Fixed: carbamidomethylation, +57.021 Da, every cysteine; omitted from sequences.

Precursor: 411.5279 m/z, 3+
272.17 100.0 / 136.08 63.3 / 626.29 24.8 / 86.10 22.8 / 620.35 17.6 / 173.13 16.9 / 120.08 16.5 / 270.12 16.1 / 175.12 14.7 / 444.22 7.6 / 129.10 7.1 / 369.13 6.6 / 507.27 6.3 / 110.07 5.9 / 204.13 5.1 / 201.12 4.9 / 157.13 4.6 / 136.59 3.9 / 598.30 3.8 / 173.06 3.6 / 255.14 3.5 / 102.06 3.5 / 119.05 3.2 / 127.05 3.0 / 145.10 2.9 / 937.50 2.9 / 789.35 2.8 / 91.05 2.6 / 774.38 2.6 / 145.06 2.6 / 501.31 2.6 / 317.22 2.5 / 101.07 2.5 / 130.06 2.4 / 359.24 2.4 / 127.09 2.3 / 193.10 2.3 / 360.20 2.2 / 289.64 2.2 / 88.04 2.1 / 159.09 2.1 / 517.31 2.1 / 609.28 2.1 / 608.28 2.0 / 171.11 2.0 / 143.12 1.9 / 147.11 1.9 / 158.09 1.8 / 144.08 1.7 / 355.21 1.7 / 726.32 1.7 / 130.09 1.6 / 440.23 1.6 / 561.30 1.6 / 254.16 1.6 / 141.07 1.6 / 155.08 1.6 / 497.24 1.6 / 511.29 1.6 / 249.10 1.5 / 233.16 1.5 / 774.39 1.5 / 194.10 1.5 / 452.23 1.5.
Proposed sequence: QM(+15.99)LRDEGDPR [probable, 90%]
Mods: oxidation on M2; Chemical formula: C48H81N17O19S; Calculated monoisotopic mass: 1231.5615 Da; Mass error: +0.3 ppm; Share of listed intensity explained: 38%; Bonds covered: 4 of 9; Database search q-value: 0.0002
Fragment assignments: immonium L/I 86.10, immonium D 88.04, a1+ 101.07, immonium E 102.06, y2++ 136.59, y1-NH3+ 158.09, y1+ 175.12, y3++ 194.10, y2-H2O+ 254.16, y2-NH3+ 255.14, y2+ 272.17, y4+ 444.22, b6+ 789.35

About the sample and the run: The sample was prepared from Pseudomonas aeruginosa BWHPSA046. Experimental condition: strain: PAO1; material: total cell lysate; extract: streptavidin enrichment of desthiobiotin-clicked proteins. The peptides result from digestion with trypsin. The measurements were made on Q Exactive Plus. Peaks come from MaxQuant's processed lists, in which most multiply charged fragments are given as 1+.